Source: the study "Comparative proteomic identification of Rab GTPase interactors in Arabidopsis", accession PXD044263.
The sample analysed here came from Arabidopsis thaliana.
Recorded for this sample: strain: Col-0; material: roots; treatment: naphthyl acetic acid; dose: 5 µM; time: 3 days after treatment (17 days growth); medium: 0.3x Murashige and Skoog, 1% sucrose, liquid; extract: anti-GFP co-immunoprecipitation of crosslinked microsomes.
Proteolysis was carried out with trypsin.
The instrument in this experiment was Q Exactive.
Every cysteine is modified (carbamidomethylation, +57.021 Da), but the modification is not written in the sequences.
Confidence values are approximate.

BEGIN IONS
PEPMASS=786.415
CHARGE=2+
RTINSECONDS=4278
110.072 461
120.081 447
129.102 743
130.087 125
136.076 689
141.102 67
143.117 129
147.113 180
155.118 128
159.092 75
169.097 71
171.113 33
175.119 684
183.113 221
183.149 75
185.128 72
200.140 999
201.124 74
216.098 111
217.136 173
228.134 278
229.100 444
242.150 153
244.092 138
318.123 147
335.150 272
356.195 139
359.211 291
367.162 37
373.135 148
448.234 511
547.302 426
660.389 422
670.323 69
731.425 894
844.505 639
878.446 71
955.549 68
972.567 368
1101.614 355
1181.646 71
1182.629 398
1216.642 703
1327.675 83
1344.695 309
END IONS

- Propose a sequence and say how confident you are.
  1) NLQDEQLALVICR [firm, 99%]

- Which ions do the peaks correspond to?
  y(1) 175.12; y(2) 335.15; y(3) 448.23; y(4) 547.30; y(5) 660.39; y(6) 731.43; y(7) 844.51; y(8) 972.57; y(9) 1101.61; y(10) 1216.64; y(11) 1344.70; b(2) 228.13; b(3) 356.20; y(2)-NH3 318.12; y(8)-NH3 955.55; y(11)-NH3 1327.68; a(2) 200.14; int LA 185.13; int QD-CO 216.10; int LQ 242.15; int QD 244.09; int QDE 373.14

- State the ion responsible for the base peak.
  m/z 200.140: a(2), the first 2 residues (NL), charge 1+, minus CO.